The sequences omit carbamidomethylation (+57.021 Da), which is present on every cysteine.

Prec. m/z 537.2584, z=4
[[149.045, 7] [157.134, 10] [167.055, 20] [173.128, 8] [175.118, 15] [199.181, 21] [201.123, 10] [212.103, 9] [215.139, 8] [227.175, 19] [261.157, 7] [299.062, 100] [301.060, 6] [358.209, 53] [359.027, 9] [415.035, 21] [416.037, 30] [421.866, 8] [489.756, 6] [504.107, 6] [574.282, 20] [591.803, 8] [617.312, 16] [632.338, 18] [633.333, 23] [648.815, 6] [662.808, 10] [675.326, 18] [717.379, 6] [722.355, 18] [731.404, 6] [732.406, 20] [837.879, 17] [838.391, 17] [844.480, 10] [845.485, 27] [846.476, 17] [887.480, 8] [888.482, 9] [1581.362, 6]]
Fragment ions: 261.157 y2+, 358.209 y3+, 574.282 y5+, 675.326 y6+, 212.103 b2+, 489.756 b8++, 662.808 b10++
Hits:
1. NPDRELRPWCFTTDPNK (confidence 90%)
Chemical formula: C93H140N28O29S
Calculated mass: 2145.0062 Da
Share of listed intensity explained: 19%
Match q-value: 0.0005
Protein match: Plasminogen (PLG, P00747)
Residues: 236-252
Residues whose order the peaks leave open: N1-P2, D3-P8, W9-C10, T13-D14, N16-K17

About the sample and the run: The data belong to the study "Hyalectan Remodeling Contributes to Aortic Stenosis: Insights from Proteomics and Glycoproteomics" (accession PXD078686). Sample species: Homo sapiens. Conditions of this sample: material: aortic valve leaflet; extract: 4 M guanidine hydrochloride extract (core matrisome), deglycosylated. Proteins were subjected to digestion with trypsin. MS/MS on Q Exactive HF, fragmentation by HCD.